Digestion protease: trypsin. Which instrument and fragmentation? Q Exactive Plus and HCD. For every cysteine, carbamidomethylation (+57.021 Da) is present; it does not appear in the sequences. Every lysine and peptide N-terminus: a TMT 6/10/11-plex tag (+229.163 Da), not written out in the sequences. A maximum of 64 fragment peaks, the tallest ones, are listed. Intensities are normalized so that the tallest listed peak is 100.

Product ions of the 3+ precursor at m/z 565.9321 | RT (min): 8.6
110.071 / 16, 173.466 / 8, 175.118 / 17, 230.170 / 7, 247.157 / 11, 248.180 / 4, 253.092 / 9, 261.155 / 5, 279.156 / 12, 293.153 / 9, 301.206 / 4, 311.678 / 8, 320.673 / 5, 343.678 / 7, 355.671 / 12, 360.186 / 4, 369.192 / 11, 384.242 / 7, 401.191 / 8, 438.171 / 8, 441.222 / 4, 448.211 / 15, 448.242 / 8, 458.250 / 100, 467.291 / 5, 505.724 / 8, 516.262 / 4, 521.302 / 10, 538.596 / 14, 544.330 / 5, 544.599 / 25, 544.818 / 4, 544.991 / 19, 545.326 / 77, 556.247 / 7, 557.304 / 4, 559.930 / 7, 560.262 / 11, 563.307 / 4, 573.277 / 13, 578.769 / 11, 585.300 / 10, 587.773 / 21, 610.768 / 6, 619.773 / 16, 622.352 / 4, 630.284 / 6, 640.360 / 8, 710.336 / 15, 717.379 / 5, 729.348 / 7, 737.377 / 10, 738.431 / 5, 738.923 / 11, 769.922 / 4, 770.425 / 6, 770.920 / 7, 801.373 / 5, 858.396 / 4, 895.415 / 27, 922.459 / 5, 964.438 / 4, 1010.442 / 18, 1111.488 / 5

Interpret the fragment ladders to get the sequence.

The precursor appears at m/z 565.9321 with charge 3+; its neutral mass is 1694.774 Da.

y series, C-terminal residue first, counted from water plus a proton (19.018):
y1 175.118: +156.100 = R
y3 458.250: +283.132 = possibly P + W
y4 573.277: +115.027 = D
y5 710.336: +137.059 = H
y7 895.415: +185.079 = possibly A + N, or G + Q
y8 1010.442: +115.027 = a gap consistent with D
y9 1111.488: +101.046 = T
Between the last y ion and the whole peptide (MH+): 584.29 = unidentified residues

Start at 1.007 (a proton) and follow the b series from the N-terminus:
b1 301.206: +300.199 = A with the terminal +229.16
b2 448.242: +147.036 = M(+15.99)
b3 585.300: +137.058 = H
b5 801.373: +216.073 = possibly D + T, or E + S
b6 858.396: +57.023 = G

b 858.396 plus y 710.336 differs from the neutral mass plus two protons by 128.06 = Q

These steps get as far as AM(ox)HT<gap 115.027>GQHD<gap 283.132>R, leaving the gaps open.

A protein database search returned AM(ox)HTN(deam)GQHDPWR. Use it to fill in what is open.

N(deam) accounts for the 115.027 gap (calc. 115.027).
PW accounts for the 283.132 gap (calc. 283.132).
Peptide mass: 1694.779 Da (calculated).

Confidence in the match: 99%
Assigned peaks:
immonium H	110.071
y1	175.118
cleaved tag	230.170
internal-HD	253.092
b3 2+	293.153
b1	301.206
b4 2+	343.678
y5 2+	355.671
b2-CH4SO	384.242
b5 2+	401.191
internal-N(deam)GQH	438.171
y3-NH3	441.222
y7 2+	448.211
b2	448.242
y3	458.250
y8 2+	505.724
b3-CH4SO	521.302
p-CH4SO 3+	544.599
y9 2+	556.247
a3	557.304
p-H2O 3+	559.930
p-NH3 3+	560.262
y4	573.277
b3	585.300
b9-H2O 2+	610.768
b9 2+	619.773
b4-CH4SO	622.352
y5	710.336
b5-CH4SO	737.377
b5	801.373
b6	858.396
y7	895.415
b7-CH4SO	922.459
y8	1010.442
y9	1111.488